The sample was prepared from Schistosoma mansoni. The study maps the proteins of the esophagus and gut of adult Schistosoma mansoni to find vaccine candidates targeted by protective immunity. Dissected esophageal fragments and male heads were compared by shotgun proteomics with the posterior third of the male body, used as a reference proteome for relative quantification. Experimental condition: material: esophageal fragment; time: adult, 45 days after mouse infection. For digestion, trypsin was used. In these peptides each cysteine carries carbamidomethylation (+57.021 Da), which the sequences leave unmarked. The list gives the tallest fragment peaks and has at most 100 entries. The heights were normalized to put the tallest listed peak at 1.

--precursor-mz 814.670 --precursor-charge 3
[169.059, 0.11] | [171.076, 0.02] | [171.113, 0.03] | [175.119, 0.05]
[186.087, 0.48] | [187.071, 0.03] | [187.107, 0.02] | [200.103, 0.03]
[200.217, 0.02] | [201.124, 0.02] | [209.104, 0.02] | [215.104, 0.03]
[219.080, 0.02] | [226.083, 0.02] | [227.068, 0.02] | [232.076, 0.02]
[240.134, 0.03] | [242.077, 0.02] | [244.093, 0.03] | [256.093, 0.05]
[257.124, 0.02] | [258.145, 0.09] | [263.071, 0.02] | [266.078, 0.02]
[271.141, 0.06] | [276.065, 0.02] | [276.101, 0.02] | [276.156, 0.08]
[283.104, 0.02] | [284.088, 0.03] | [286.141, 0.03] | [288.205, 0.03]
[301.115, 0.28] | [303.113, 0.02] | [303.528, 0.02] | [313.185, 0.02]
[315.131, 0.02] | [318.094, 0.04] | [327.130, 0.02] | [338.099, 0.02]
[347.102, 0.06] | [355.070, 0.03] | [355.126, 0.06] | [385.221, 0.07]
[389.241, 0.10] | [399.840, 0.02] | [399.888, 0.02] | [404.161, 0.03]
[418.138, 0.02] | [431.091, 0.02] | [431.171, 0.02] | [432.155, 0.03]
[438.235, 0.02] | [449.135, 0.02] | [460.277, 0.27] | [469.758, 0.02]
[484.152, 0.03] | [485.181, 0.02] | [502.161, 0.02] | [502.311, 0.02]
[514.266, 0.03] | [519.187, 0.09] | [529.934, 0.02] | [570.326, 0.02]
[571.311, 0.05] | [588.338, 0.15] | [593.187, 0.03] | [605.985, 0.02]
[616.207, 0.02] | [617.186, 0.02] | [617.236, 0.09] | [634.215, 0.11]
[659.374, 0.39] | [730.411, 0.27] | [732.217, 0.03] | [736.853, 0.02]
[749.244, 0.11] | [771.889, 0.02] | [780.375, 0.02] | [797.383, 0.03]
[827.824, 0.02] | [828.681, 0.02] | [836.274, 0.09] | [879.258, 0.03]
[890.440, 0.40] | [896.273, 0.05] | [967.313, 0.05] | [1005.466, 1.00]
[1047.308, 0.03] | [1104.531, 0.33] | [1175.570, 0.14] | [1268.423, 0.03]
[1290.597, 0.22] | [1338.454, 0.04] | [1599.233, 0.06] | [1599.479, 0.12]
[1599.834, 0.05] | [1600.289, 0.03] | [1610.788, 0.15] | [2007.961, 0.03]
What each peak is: 276.156 -> y2+, 389.241 -> y3+, 460.277 -> y4+, 588.338 -> y5+, 659.374 -> y6+, 730.411 -> y7+, 890.440 -> y8+, 1005.466 -> y9+, 1104.531 -> y10+, 1175.570 -> y11+, 1290.597 -> y12+, 186.087 -> b2+, 301.115 -> b3+, 432.155 -> b4+, 519.187 -> b5+, 634.215 -> b6+, 749.244 -> b7+, 896.273 -> b8+, 1338.454 -> b12+, 258.145 -> y2-H2O+, 570.326 -> y5-H2O+, 571.311 -> y5-NH3+, 169.059 -> b2-NH3+, 283.104 -> b3-H2O+, 284.088 -> b3-NH3+, 502.161 -> b5-NH3+, 616.207 -> b6-H2O+, 617.186 -> b6-NH3+, 732.217 -> b7-NH3+, 879.258 -> b8-NH3+, 404.161 -> a4+, 171.113 -> AV internal, 187.071 -> AD internal, 187.107 -> VD-CO internal, 200.103 -> AQ internal, 215.104 -> VD internal, 219.080 -> MS internal, 232.076 -> CA internal, 244.093 -> QD internal, 257.124 -> QQ internal, 263.071 -> DM[+15.9949] internal, 271.141 -> AAQ internal, 276.065 -> DC internal, 276.101 -> M[+15.9949]Q internal, 286.141 -> DAV internal, 303.113 -> CAA internal, 313.185 -> QAL internal, 315.131 -> QDA internal, 318.094 -> SDD internal, 347.102 -> DCA internal, 418.138 -> DCAA internal, 431.171 -> CAAQ internal, 449.135 -> DMSD internal
Suggested sequence: NADMSDDM[+15.9949]QQDAVDCAAQALEK
Reliability: 0.99
Also possible: none
Modified residues: oxidation on M8; Calculated mass: 2440.9781 Da; Explained intensity: 77%; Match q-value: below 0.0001; Observed mass: 2440.988 Da; Order taken from the database: N1-A2, E21-K22